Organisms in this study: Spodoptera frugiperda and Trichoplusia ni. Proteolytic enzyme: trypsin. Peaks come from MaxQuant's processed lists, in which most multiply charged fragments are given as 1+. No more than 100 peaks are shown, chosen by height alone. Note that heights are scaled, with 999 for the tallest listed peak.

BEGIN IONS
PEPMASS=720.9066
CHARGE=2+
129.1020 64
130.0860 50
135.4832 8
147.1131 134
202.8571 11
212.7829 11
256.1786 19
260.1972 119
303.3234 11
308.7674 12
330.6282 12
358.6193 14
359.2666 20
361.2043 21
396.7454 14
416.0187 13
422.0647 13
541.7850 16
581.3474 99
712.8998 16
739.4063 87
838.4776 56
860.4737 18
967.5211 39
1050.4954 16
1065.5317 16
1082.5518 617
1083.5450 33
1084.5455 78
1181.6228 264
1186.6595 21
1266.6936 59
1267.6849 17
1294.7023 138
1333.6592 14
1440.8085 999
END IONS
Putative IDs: {"RVPIDTGVEDVLK": "very high, 99%"}
Modified residues: none; Calculated monoisotopic mass: 1439.7984 Da; Error: +0.2 ppm; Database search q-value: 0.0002; Source protein: 39S ribosomal protein L37, mitochondrial (LOC113504867, A0A7E5WS78); Protein positions: 26-38; Order not fixed by the main ion series: R1-V2, P3-D5, T6-G7
Assigned peaks: y1-H2O = 129.1020; y1-NH3 = 130.0860; y1 = 147.1131; b2 = 256.1786; y2 = 260.1972; y3 = 359.2666; b7-H2O^2 = 361.2043; b10^2 = 541.7850; b5 = 581.3474; b7 = 739.4063; b8 = 838.4776; y8 = 860.4737; b9 = 967.5211; b10-NH3 = 1065.5317; b10 = 1082.5518; b11 = 1181.6228; y12-H2O = 1266.6936; b12 = 1294.7023; p = 1440.8085